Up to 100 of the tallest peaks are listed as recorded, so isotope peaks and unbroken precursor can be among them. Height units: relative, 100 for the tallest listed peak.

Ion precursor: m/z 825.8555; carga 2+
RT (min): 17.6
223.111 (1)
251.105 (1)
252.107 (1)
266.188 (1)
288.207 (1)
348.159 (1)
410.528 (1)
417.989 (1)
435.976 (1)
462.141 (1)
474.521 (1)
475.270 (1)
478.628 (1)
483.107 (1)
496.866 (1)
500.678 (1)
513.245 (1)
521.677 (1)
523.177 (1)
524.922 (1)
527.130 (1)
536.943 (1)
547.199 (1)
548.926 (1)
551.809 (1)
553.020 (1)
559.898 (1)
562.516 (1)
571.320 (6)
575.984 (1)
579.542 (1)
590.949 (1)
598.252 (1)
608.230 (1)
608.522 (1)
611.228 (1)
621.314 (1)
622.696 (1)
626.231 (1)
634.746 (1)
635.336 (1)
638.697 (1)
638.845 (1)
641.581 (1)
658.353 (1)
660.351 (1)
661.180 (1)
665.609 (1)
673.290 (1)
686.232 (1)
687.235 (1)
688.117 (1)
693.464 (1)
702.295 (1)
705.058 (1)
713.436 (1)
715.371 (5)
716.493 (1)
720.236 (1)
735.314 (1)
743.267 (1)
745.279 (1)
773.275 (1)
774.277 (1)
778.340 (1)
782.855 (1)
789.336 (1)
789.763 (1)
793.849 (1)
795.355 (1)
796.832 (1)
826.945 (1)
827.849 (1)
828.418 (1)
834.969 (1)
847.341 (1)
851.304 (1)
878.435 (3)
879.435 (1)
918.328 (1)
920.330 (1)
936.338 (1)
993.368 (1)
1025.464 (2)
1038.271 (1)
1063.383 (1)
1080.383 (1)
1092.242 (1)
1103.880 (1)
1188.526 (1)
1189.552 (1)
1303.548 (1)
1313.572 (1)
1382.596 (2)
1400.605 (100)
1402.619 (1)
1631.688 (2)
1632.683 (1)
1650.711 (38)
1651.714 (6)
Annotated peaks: 288.21: y2 +LR; 571.32: y5 +PGE; 658.35: y6 +S; 715.37: y7 +G; 878.44: y8 +Y; 1025.46: y9 +M[+15.9949]; 513.25: y9^2; 1188.53: y10 +Y; 1303.55: y11 +D; 1400.61: y12 +P; 251.11: b2 +SY; 348.16: b3 +P; 626.23: b5 +DY; 773.28: b6 +M[+15.9949]; 936.34: b7 +Y; 993.37: b8 +G; 1080.38: b9 +S; 1382.60: y12-18; 608.23: b5-18; 918.33: b7-18; 223.11: a2; 598.25: a5; 745.28: a6; 1650.71: prec; 743.27: int. PDYM[+15.9949]YG; 252.11: b2+i; 774.28: b6+i; 879.44: y8+i; 1651.71: prec+i
Best candidate: SYPDYM[+15.9949]YGSPGELR (confidence 90%)
Mods: oxidation on M6
Precursor neutral mass: 1649.696 Da

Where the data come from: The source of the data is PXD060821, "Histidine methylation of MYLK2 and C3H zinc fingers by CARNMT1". Organisms in this study: Caenorhabditis elegans and Homo sapiens. Sample details: strain: Flp-In T-REx 293 (HEK293-derived). The peptides result from digestion with trypsin. Measured on timsTOF Pro.